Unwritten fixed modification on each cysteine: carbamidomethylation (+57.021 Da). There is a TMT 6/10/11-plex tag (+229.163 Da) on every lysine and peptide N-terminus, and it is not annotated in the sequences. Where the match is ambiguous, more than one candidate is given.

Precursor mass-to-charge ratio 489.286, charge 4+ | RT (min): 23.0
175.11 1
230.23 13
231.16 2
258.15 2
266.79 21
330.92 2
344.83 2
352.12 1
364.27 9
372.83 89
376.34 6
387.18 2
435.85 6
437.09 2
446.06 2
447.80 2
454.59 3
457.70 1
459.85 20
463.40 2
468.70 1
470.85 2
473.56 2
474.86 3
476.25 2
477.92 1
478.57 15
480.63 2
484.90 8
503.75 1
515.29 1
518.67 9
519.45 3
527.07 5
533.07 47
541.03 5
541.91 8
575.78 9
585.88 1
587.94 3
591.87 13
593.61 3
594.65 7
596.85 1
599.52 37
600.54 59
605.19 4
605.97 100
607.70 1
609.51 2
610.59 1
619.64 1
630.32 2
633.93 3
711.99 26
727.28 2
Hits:
1. TKTEYEPDRK (99%)
Molecular formula: C78[13C]12H147N18[15N]3O26; Matched intensity: 48%; Bonds covered: 5 of 9; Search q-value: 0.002; Species: Mus musculus; Neutral mass: 1953.115 Da; Residues the ladder does not order: T1-K2, T3-E4, Y5-E6, P7-D8
Ion assignments: 605.97 b6++, 372.83 y4++, 711.99 b8++, 266.79 y2++, 459.85 b4++, 518.67 y6++, 376.34 y1+, 633.93 y8++, 344.83 b2++

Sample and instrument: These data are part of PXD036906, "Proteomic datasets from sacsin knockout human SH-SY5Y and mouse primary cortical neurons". Sample origin: Mus musculus. enzyme=trypsin. Frag. method: CID. The fragment scans are low resolution (about ±0.5 m/z).